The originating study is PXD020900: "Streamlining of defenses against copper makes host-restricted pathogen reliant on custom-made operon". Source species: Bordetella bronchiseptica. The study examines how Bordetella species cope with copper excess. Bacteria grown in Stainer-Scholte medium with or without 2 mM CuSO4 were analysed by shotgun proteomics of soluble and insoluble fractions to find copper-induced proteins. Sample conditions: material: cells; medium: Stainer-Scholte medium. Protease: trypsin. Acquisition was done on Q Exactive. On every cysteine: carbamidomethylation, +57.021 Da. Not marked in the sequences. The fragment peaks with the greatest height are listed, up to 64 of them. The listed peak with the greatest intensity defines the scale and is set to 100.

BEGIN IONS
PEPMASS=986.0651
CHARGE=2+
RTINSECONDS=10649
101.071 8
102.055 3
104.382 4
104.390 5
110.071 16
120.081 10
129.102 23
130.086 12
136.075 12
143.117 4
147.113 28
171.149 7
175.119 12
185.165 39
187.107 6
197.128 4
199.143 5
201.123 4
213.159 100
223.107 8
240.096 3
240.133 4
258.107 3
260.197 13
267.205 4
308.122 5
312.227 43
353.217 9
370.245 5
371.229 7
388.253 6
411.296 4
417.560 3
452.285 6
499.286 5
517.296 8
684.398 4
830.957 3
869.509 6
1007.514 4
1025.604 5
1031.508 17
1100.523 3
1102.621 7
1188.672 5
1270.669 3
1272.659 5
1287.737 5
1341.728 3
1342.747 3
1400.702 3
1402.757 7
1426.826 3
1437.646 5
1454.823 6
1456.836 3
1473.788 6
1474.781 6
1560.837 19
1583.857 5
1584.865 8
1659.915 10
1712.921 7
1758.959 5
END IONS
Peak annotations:
- 147.113: y1
- 260.197: y2
- 388.253: y3
- 517.296: y4
- 869.509: y8
- 1025.604: y9
- 1188.672: y10
- 1287.737: y11
- 1402.757: y12
- 1473.788: y13
- 1560.837: y14
- 1659.915: y15
- 1758.959: y16
- 213.159: b2
- 312.227: b3
- 411.296: b4
- 684.398: b7
- 1102.621: b10
- 1341.728: b13
- 1454.823: b14
- 1583.857: b15
- 129.102: y1-H2O
- 130.086: y1-NH3
- 370.245: y3-H2O
- 371.229: y3-NH3
- 499.286: y4-H2O
- 185.165: a2
- 171.149: int. VV-CO
- 187.107: int. VS
- 199.143: int. VV
- 240.096: int. EQ-H2O
- 240.133: int. PAA
- 258.107: int. EQ
- 353.217: int. PAAI
- 101.071: imm Q
- 102.055: imm E
- 136.075: imm Y
- 1474.781: y13 13C
- 1584.865: b15 13C
Top candidate: VLVVSADVYRPAAIEQLK (confident)
PTMs: none
Elemental formula: C90H151N23O26
Bonds covered: 14 of 17
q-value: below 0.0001
Protein's organism: Bordetella bronchiseptica
Stretches of unproven order: V1-L2, P11-A13